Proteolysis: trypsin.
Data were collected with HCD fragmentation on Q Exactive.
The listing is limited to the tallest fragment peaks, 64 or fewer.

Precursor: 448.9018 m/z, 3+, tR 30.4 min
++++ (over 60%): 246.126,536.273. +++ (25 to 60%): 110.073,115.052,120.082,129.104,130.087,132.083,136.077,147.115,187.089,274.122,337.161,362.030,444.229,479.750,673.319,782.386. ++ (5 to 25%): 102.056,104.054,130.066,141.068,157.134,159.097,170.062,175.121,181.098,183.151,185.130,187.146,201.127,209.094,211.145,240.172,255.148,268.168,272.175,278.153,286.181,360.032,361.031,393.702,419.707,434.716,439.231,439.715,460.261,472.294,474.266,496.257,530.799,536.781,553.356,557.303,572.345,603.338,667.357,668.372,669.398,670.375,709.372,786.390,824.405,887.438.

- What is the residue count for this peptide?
  It has 12 residues.

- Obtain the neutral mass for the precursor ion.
  Subtract 1.00728 from the m/z and multiply the result by 3: 1343.684 Da.

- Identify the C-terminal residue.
  It is lysine (K).

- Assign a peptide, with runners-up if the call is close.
  SWLATLHGSNMK (0.99)

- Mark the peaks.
  147.115 y1
278.153 y2
673.319 y6
337.161 y6++
786.390 y7
393.702 y7++
887.438 y8
444.229 y8++
479.750 y9++
274.122 b2
129.104 y1-H2O
130.087 y1-NH3
246.126 a2
268.168 internal LAT-H2O
286.181 internal LAT
104.054 immonium M
110.073 immonium H